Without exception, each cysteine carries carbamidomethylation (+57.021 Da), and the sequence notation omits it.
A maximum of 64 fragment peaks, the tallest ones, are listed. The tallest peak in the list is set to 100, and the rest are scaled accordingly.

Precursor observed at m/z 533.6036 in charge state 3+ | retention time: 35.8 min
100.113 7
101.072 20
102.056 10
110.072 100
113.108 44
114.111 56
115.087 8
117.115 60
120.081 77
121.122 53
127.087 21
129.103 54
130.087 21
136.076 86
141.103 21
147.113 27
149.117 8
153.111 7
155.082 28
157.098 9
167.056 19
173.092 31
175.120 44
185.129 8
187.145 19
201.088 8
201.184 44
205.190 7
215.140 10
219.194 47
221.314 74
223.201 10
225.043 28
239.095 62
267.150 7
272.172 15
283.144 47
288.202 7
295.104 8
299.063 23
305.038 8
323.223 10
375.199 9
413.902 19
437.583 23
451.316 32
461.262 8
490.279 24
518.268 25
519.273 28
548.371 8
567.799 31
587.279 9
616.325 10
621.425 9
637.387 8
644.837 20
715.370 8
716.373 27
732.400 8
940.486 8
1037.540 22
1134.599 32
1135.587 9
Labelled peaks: y1 at 175.120; y3 at 375.199; y5 at 587.279; y6 at 715.370; y8 at 940.486; y9 at 1037.540; y9++ at 519.273; y10 at 1134.599; y10++ at 567.799; y11++ at 616.325; y12++ at 644.837; a2 at 283.144; immonium Q at 101.072; immonium E at 102.056; immonium F at 120.081; immonium Y at 136.076
Likeliest peptide: YFGPPPPQKPDAER - 99%
Modified residues: none; Formula: C74H107N19O21; Precursor mass error: +0.0 ppm; Matched intensity: 28%; Bond coverage: 9 of 13; Residues the ladder does not order: Y1-F2, P7-Q8, P10-D11, A12-E13

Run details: Derived from Homo sapiens. Experimental condition: material: kidney tissue; method: LC-MS/MS, Q Exactive HF. Peptide fragmentation: HCD.